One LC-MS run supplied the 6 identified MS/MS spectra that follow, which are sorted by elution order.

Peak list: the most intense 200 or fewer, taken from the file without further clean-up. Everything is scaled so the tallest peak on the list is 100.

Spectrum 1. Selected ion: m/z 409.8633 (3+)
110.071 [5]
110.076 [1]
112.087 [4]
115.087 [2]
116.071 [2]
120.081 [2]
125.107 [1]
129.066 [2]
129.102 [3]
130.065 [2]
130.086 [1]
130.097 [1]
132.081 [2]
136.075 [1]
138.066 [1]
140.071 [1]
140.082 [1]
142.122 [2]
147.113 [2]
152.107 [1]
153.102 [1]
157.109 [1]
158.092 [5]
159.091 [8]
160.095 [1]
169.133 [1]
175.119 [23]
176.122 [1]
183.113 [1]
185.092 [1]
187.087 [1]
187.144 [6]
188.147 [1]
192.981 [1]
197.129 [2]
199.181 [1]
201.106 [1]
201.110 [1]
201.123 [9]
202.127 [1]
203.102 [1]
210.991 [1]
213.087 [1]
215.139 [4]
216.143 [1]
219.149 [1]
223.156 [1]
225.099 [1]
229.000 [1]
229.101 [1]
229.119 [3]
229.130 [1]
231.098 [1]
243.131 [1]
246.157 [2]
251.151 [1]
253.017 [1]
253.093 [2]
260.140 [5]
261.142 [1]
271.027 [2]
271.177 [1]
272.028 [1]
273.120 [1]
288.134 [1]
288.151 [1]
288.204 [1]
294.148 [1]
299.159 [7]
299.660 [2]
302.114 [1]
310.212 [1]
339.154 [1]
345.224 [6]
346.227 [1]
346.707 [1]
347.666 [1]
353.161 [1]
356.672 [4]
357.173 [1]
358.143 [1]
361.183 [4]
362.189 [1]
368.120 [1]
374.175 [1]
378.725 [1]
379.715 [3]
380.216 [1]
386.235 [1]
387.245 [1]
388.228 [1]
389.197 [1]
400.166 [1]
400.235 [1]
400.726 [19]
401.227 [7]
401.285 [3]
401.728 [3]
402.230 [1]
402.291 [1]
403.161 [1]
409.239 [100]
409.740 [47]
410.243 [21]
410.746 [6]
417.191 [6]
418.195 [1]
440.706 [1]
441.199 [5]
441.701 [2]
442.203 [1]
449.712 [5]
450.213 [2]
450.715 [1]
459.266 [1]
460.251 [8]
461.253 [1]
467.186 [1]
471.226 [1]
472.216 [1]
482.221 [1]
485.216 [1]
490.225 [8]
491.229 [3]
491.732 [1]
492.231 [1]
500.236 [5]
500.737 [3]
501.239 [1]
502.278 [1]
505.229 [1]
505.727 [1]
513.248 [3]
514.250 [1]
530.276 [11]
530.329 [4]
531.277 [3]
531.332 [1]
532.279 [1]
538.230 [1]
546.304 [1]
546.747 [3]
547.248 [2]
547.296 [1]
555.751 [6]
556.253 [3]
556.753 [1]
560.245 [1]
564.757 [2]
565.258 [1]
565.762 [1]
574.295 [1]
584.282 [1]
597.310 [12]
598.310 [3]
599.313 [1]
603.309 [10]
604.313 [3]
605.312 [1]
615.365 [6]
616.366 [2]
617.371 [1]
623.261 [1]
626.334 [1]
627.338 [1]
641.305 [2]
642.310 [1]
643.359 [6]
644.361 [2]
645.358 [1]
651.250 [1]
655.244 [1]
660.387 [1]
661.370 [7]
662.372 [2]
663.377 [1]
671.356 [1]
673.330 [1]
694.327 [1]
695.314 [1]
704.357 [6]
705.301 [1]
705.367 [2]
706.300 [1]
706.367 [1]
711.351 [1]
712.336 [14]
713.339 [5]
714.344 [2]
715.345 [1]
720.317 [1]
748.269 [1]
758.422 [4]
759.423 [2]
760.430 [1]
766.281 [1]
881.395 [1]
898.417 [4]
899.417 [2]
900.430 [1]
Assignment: VETWN[Deamidated]HDVAR, probability 0.99
Formula: C53H78N16O18
Mass error: +0.1 ppm
Bonds covered: 9 of 9
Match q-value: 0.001
Residues the ladder does not order: none
Ions assigned:
- y1, 175.119
- y2, 246.157
- y3, 345.224
- y4, 460.251
- y5, 597.310
- y5²⁺, 299.159
- y6, 712.336
- y6²⁺, 356.672
- y7, 898.417
- y7²⁺, 449.712
- y8²⁺, 500.236
- y9²⁺, 564.757
- b2, 229.119
- y1-H2O, 157.109
- y1-NH3, 158.092
- y2-NH3, 229.130
- y6-H2O, 694.327
- y6-NH3, 695.314
- y6-H2O²⁺, 347.666
- y7-NH3, 881.395
- y7-H2O²⁺, 440.706
- y7-NH3²⁺, 441.199
- y9-H2O²⁺, 555.751
- a2, 201.123
- internal-ET-CO, 203.102
- internal-ET-H2O, 213.087
- internal-N[Deamidated]H-CO, 225.099
- internal-ET, 231.098
- internal-N[Deamidated]H, 253.093
- internal-TW-CO, 260.140
- internal-TW, 288.134
- internal-WN[Deamidated], 302.114
- internal-N[Deamidated]HD, 368.120
- internal-TWN[Deamidated], 403.161
- internal-N[Deamidated]HDV, 467.186
- imm(H), 110.071
- imm(R-NH3), 112.087
- imm(W), 159.091
- imm(W) iso1, 160.095
- y1 iso1, 176.122
- a2 iso1, 202.127
- internal-TW-CO iso1, 261.142
- y5²⁺ iso1, 299.660
- y3 iso1, 346.227
- y6²⁺ iso1, 357.173
- y7-NH3²⁺ iso1, 441.701
- y7-NH3²⁺ iso2, 442.203
- y7²⁺ iso1, 450.213
- y7²⁺ iso2, 450.715
- y4 iso1, 461.253
- y8²⁺ iso1, 500.737
- y8²⁺ iso2, 501.239
- y9-H2O²⁺ iso1, 556.253
- y9-H2O²⁺ iso2, 556.753
- y9²⁺ iso1, 565.258
- y9²⁺ iso2, 565.762
- y5 iso1, 598.310
- y5 iso2, 599.313
- y6 iso1, 713.339
- y6 iso2, 714.344
- y6 iso3, 715.345
- y7 iso1, 899.417

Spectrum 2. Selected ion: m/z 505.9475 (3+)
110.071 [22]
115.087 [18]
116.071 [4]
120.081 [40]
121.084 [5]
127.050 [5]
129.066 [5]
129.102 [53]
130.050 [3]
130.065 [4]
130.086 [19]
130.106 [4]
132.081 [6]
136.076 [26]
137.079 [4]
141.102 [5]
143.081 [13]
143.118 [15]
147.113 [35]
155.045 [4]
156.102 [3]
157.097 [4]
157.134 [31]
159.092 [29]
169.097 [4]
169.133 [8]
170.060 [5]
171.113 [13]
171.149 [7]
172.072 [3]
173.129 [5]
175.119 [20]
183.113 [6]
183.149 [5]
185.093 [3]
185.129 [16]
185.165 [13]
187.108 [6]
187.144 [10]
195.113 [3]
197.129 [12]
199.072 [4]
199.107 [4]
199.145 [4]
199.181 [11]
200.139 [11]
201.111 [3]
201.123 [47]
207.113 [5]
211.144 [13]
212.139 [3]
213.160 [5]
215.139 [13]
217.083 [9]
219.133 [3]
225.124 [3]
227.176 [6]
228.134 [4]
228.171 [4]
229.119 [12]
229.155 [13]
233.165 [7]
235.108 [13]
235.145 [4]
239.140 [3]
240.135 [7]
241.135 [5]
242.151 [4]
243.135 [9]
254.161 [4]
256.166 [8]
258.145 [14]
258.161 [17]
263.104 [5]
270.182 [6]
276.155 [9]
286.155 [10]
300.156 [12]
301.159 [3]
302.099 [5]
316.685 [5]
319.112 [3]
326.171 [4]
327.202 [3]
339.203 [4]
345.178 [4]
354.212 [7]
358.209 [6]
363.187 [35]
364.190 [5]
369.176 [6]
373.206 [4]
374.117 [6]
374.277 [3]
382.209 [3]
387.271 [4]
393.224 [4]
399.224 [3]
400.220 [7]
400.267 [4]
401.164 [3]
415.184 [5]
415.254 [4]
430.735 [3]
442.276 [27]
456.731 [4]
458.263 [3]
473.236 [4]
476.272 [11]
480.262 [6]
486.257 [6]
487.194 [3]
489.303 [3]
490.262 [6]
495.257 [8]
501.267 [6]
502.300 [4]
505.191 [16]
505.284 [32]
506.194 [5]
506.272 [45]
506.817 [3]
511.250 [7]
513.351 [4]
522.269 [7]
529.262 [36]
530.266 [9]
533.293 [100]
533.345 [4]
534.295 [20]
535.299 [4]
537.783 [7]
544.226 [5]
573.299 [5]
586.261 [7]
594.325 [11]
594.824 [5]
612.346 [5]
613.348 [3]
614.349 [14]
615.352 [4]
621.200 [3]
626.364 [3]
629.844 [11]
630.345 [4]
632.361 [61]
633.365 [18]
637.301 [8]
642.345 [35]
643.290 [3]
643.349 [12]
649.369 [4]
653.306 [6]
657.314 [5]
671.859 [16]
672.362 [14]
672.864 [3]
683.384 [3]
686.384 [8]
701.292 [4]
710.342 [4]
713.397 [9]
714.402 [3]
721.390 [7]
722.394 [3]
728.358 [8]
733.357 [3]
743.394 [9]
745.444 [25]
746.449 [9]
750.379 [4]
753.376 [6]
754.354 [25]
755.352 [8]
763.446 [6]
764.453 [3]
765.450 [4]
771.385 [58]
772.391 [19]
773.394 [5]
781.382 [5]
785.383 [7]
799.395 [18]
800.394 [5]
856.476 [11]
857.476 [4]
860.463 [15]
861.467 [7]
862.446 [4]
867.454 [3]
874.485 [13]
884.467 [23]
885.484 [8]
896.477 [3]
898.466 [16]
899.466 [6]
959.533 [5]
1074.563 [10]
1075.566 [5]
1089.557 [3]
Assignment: AALALDVFSHDVKK at M+2, probability 0.90
Formula: C69H112N18O20
Bonds covered: 11 of 13
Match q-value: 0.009
Residues the ladder does not order: V12-K13
Ions assigned:
- y1, 147.113
- y3, 374.277
- y4, 489.303
- y5, 626.364
- y6, 713.397
- y7, 860.463
- y7²⁺, 430.735
- y8, 959.533
- y9, 1074.563
- y9²⁺, 537.783
- y10²⁺, 594.325
- y11²⁺, 629.844
- y12²⁺, 686.384
- b2, 143.081
- b3, 256.166
- b4, 327.202
- y1-H2O, 129.102
- y1-NH3, 130.086
- a2, 115.087
- a3, 228.171
- precursor³⁺, 505.284
- imm(H), 110.071
- imm(F), 120.081
- imm(F) iso1, 121.084
- y10²⁺ iso1, 594.824
- y11²⁺ iso1, 630.345
- y6 iso1, 714.402
- y7 iso1, 861.467
- y9 iso1, 1075.566

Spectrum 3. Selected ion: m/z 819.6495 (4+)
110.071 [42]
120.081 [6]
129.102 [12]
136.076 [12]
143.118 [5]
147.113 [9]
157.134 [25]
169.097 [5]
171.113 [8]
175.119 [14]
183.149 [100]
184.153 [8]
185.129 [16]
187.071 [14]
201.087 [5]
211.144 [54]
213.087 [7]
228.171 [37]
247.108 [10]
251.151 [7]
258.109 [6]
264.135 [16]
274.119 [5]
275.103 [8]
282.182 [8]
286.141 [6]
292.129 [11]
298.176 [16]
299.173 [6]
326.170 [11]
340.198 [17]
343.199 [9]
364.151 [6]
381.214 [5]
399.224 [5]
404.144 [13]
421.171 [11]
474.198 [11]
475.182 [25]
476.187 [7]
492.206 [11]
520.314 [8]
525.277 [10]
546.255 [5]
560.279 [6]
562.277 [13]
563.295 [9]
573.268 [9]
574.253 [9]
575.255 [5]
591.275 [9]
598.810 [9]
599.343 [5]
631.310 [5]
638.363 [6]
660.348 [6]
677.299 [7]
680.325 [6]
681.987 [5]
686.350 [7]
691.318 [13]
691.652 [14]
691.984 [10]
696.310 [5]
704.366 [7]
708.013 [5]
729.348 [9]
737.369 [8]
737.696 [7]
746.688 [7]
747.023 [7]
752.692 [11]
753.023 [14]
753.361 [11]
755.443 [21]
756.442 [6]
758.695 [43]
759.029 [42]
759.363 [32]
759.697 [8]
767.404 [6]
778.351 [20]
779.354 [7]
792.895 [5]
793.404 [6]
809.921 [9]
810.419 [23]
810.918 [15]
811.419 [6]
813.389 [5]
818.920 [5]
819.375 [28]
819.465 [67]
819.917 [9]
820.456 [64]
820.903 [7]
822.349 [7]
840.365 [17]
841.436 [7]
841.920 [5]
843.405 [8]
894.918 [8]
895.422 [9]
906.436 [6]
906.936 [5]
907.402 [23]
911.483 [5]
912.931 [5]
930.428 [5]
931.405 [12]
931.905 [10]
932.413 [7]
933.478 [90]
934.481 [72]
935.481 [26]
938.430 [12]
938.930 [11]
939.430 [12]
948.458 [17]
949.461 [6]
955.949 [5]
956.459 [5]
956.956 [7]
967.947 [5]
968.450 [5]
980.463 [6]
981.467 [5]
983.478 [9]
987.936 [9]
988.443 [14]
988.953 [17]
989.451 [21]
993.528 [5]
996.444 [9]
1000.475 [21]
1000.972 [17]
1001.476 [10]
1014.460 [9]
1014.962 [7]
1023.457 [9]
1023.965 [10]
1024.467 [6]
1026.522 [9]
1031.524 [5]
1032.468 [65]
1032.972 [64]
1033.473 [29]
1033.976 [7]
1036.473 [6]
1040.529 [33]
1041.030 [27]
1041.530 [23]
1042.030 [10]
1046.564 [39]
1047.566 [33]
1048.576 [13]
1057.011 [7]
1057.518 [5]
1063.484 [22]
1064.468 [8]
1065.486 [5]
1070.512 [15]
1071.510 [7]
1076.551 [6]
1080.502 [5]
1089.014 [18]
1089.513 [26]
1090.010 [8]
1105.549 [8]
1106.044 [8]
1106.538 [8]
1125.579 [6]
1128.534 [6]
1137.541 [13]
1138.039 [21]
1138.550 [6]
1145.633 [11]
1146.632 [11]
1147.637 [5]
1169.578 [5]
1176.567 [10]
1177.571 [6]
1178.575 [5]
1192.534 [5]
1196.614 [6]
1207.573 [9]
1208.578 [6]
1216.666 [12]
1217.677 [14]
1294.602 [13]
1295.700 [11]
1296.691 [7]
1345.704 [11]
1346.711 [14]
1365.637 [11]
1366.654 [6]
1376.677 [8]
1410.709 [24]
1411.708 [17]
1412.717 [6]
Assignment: EHGPFGASGVGEAPLTSPHASIIN[Deamidated]GITDAC[Carbamidomethyl]GVR, probability 0.90
Formula: C140H219N41O48S
Mass error: +0.4 ppm
Bonds covered: 12 of 32
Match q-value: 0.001
Residues the ladder does not order: E1-A7, S8-G9, V10-A13, P14-P18, H19-A20, S21-I22, G25-I26, A29-V32
Ions assigned:
- y1, 175.119
- y5, 562.277
- y6, 677.299
- y7, 778.351
- y9, 948.458
- y10, 1063.484
- y11, 1176.567
- y13, 1376.677
- y15²⁺, 792.895
- y20²⁺, 1040.529
- b7, 696.310
- b9, 840.365
- y20-H2O²⁺, 1031.524
- b9-H2O, 822.349
- imm(H), 110.071
- imm(F), 120.081
- y7 iso1, 779.354
- y15²⁺ iso1, 793.404
- y9 iso1, 949.461
- y20²⁺ iso1, 1041.030
- y20²⁺ iso2, 1041.530
- y20²⁺ iso3, 1042.030
- y11 iso1, 1177.571
- y11 iso2, 1178.575

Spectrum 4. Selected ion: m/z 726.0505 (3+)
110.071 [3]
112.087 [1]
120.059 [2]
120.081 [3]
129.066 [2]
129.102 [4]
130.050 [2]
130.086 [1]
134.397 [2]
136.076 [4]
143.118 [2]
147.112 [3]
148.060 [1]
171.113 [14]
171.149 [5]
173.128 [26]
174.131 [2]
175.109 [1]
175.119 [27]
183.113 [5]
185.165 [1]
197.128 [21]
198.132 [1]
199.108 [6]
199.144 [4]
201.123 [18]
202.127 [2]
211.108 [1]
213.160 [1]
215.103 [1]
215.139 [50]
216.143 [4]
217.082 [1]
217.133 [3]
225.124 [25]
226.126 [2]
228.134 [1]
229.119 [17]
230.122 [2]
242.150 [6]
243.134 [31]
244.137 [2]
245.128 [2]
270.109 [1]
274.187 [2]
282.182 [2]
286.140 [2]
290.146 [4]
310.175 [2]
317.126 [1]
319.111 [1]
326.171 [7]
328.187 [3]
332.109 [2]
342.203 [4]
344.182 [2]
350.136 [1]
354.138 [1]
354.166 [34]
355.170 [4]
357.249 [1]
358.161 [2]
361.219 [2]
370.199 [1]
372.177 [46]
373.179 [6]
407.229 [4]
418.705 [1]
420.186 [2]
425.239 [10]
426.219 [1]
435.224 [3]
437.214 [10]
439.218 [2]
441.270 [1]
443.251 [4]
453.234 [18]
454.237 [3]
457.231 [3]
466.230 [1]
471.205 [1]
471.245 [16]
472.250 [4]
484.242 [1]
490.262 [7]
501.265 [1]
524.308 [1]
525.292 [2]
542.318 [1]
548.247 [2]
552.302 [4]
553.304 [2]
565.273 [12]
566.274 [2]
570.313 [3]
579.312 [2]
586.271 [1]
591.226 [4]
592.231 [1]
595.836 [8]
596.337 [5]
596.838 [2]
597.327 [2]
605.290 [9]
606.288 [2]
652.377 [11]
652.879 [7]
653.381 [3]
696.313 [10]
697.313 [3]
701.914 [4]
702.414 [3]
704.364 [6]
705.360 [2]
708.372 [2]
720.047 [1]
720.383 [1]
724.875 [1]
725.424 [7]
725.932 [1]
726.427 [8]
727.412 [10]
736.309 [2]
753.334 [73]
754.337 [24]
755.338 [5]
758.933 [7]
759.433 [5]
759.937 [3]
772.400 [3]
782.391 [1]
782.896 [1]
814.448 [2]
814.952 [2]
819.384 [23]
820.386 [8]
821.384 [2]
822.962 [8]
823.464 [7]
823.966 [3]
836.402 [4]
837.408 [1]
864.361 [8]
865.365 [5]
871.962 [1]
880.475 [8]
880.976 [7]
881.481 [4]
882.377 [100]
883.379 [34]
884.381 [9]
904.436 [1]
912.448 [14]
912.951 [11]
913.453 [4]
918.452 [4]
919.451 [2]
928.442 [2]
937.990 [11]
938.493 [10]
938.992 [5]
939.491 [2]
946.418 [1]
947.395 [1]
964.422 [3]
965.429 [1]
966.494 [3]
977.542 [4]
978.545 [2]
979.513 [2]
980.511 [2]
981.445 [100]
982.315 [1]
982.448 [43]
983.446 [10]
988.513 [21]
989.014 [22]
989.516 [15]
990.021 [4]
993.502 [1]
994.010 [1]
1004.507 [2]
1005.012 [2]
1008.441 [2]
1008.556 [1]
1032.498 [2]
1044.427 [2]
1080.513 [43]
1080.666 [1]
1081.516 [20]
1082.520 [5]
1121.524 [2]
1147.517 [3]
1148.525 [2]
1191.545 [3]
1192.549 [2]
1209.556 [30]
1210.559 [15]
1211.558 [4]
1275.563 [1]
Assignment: SLTDDQNVLGRPSGFTITVR, probability 0.99
Formula: C93H154N28O32
Mass error: +0.6 ppm
Bonds covered: 10 of 19
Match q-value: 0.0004
Residues the ladder does not order: S1-L2, G10-R11, P12-T18
Ions assigned:
- y1, 175.119
- y2, 274.187
- y9, 977.542
- y11²⁺, 595.836
- y12²⁺, 652.377
- y13²⁺, 701.914
- y14²⁺, 758.933
- y15²⁺, 822.962
- y17²⁺, 937.990
- y18²⁺, 988.513
- b2, 201.123
- y15-NH3²⁺, 814.448
- y16-NH3²⁺, 871.962
- y18-H2O²⁺, 979.513
- b2-H2O, 183.113
- b16-NH3²⁺, 836.402
- a2, 173.128
- precursor-H2O³⁺, 720.047
- imm(R-NH3), 112.087
- imm(F), 120.081
- a2 iso1, 174.131
- b2 iso1, 202.127
- y11²⁺ iso1, 596.337
- y11²⁺ iso2, 596.838
- y12²⁺ iso1, 652.879
- y12²⁺ iso2, 653.381
- y13²⁺ iso1, 702.414
- precursor-H2O³⁺ iso1, 720.383
- y14²⁺ iso1, 759.433
- y14²⁺ iso2, 759.937
- y15-NH3²⁺ iso1, 814.952
- y15²⁺ iso1, 823.464
- y15²⁺ iso2, 823.966
- y17²⁺ iso1, 938.493
- y17²⁺ iso2, 938.992
- y17²⁺ iso3, 939.491
- y9 iso1, 978.545
- y18²⁺ iso1, 989.014
- y18²⁺ iso2, 989.516
- y18²⁺ iso3, 990.021

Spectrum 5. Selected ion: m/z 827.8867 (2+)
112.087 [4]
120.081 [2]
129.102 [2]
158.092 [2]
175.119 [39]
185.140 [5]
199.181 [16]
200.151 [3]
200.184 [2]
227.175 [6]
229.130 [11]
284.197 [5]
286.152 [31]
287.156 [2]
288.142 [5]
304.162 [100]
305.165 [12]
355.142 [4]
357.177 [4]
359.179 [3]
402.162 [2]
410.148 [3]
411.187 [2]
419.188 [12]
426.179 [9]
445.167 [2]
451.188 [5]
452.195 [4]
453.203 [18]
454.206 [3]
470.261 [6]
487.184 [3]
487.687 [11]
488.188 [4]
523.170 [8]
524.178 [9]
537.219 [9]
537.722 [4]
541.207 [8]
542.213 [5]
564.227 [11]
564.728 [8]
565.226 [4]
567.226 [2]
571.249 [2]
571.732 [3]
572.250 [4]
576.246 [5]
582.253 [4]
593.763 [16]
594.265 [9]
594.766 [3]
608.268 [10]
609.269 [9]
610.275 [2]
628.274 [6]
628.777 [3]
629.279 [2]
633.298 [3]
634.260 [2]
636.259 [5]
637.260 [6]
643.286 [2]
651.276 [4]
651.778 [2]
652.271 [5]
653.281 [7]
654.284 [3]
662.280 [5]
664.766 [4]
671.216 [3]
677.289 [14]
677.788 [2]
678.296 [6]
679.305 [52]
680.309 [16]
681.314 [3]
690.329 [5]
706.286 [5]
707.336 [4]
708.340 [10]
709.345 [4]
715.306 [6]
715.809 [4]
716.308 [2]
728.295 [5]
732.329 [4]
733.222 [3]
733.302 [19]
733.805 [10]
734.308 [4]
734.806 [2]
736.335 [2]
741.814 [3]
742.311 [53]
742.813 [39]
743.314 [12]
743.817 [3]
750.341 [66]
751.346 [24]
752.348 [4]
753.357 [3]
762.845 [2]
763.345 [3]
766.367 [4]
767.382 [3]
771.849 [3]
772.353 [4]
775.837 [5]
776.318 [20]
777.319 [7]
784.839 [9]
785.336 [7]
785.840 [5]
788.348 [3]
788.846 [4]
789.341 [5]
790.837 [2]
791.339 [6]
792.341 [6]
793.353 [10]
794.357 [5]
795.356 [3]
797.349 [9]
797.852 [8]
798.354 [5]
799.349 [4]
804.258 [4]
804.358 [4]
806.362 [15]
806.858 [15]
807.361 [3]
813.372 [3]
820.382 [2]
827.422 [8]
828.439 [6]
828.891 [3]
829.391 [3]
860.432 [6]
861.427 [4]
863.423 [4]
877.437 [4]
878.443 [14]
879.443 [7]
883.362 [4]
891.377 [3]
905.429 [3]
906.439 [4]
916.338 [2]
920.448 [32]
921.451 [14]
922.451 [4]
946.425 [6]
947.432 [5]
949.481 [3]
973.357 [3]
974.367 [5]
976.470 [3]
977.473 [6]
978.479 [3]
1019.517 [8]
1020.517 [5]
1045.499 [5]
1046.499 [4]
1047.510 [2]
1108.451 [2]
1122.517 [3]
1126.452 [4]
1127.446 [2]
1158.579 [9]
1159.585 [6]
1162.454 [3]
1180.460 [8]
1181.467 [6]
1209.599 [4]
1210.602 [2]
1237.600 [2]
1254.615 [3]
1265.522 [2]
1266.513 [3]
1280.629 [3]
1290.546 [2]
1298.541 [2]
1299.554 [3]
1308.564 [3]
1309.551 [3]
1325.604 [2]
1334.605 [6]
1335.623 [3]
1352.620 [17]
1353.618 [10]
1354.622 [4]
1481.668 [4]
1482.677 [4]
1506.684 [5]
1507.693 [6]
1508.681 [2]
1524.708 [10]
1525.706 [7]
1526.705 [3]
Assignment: LLGADLVGIAPYDER + an iron(III) ion in place of three protons (+52.911 Da) (site open), probability 0.90
Ions assigned:
- y1, 175.119
- y2, 304.162
- y3, 419.188
- y4, 582.253
- y5, 679.305
- y6, 750.341
- y7, 863.423
- y8, 920.448
- y9, 1019.517
- b2, 227.175
- b3, 284.197
- b5, 523.170
- b6, 636.259
- b8, 792.341
- b9, 905.429
- b10, 976.470
- y1-NH3, 158.092
- y2-H2O, 286.152
- y3-NH3, 402.162
- y5-NH3, 662.280
- y6-H2O, 732.329
- y12-H2O²⁺, 677.289
- y13-NH3²⁺, 706.286
- a2, 199.181
- a9, 877.437
- imm(R-NH3), 112.087
- a2 iso1, 200.184
- y2-H2O iso1, 287.156
- y2 iso1, 305.165
- y12-H2O²⁺ iso1, 677.788
- y5 iso1, 680.309
- y5 iso2, 681.314
- y6 iso1, 751.346
- y6 iso2, 752.348
- y6 iso3, 753.357
- y8 iso1, 921.451
- y8 iso2, 922.451
- y9 iso1, 1020.517

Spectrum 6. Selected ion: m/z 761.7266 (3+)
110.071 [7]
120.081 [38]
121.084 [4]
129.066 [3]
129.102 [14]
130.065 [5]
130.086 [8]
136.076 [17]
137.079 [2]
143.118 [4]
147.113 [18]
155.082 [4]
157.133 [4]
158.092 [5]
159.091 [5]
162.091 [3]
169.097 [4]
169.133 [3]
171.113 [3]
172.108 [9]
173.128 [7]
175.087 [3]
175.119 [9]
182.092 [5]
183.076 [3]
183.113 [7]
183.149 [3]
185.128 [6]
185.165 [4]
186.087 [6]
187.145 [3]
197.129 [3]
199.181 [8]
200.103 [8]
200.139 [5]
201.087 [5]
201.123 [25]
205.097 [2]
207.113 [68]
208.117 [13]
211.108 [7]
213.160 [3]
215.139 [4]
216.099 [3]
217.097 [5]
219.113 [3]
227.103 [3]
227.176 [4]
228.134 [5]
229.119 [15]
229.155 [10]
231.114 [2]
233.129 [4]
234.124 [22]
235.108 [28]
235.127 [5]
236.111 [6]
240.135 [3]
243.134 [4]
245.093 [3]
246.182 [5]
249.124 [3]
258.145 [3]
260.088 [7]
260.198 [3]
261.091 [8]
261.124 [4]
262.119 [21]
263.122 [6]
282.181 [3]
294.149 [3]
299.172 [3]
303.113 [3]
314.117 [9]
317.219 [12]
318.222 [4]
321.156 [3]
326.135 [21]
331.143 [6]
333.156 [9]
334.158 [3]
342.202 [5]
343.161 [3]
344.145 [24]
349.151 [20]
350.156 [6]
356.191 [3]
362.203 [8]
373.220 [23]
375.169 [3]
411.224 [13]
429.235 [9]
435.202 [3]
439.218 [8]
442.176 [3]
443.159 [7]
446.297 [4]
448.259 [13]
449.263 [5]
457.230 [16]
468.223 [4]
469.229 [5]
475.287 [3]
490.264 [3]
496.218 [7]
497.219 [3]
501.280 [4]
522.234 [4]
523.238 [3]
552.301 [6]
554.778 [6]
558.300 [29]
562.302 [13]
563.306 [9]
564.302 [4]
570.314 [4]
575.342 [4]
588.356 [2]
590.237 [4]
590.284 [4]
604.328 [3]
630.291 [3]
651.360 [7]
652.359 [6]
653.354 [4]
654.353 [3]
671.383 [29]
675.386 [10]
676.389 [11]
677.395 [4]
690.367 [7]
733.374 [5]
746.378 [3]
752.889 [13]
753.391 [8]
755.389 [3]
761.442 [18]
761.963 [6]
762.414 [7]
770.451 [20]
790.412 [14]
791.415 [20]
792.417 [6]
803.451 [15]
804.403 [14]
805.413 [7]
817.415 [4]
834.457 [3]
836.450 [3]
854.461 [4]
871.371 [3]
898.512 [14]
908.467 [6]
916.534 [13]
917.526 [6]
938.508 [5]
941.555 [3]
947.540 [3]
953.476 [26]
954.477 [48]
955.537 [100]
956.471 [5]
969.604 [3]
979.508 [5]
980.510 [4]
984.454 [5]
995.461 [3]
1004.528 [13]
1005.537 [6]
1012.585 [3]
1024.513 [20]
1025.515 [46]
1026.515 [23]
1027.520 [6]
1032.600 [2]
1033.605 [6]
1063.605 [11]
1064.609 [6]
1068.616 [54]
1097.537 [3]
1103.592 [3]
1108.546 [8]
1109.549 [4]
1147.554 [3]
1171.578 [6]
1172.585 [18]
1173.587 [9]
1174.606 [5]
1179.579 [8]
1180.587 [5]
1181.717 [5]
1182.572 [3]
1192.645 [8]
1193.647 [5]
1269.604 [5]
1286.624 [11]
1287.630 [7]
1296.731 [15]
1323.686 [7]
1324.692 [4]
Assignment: IAVMHVGAEAEAVSIAEELSQK at M+1, probability 0.90
Formula: C98H164N26O34S
Bonds covered: 14 of 21
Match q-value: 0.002
Residues the ladder does not order: I1-A2, V3-H5, G7-E9, S14-I15, S20-Q21
Ions assigned:
- y1, 147.113
- y3, 362.203
- y4, 475.287
- y5, 604.328
- y6, 733.374
- y7, 804.403
- y9, 1004.528
- y10, 1103.592
- b2, 185.128
- b5, 552.301
- b6, 651.360
- b9, 908.467
- b10, 979.508
- b11, 1108.546
- b11²⁺, 554.778
- b12, 1179.579
- y1-H2O, 129.102
- y1-NH3, 130.086
- y2-NH3, 258.145
- b7-H2O, 690.367
- a2, 157.133
- precursor-H2O³⁺, 755.389
- imm(H), 110.071
- b6 iso1, 652.359
- y7 iso1, 805.413
- b10 iso1, 980.510
- y9 iso1, 1005.537
- b11 iso1, 1109.549
- b12 iso1, 1180.587

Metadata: Enzymatic digestion was performed using trypsin. Data were collected with HCD fragmentation on Orbitrap Exploris 480.